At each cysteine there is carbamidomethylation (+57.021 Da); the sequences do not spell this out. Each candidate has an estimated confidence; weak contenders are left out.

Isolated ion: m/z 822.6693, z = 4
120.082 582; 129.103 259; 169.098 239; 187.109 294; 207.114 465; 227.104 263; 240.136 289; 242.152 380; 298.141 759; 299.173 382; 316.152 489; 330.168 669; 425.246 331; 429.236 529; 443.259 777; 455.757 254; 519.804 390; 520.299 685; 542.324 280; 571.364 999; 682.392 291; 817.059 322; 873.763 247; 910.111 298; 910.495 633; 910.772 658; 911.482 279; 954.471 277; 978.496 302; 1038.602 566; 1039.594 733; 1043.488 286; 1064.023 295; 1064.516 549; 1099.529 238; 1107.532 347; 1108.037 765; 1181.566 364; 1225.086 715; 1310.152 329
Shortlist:
#1 VSELLQGLSFSGDSDVEKDNEPEIQPAQKK, probable
Mods: none | Elemental formula: C141H227N37O53 | Bond coverage: 8 of 29 | From protein: PiggyBac transposable element-derived protein 1 (PGBD1, Q96JS3) | Organism: Homo sapiens | Residues whose order the peaks leave open: V1-S2, Q6-F10, G12-E21, P22-Q25, P26-K30
Peak labels: 571.364 [y5], 1038.602 [y9], 519.804 [y9 2+], 1064.023 [y19 2+], 1107.532 [y20 2+], 187.109 [b2], 316.152 [b3], 429.236 [b4], 542.324 [b5], 129.103 [y1-H2O], 682.392 [y6-NH3], 169.098 [b2-H2O], 298.141 [b3-H2O], 910.495 [b9-NH3], 299.173 [internal LQG], 330.168 [internal SEL], 120.082 [Imm-F], 1064.516 [y19 2+ isotope], 1108.037 [y20 2+ isotope]

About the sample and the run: Species sampled: Homo sapiens. The peptides result from digestion with trypsin. The experiment used HCD for fragmentation.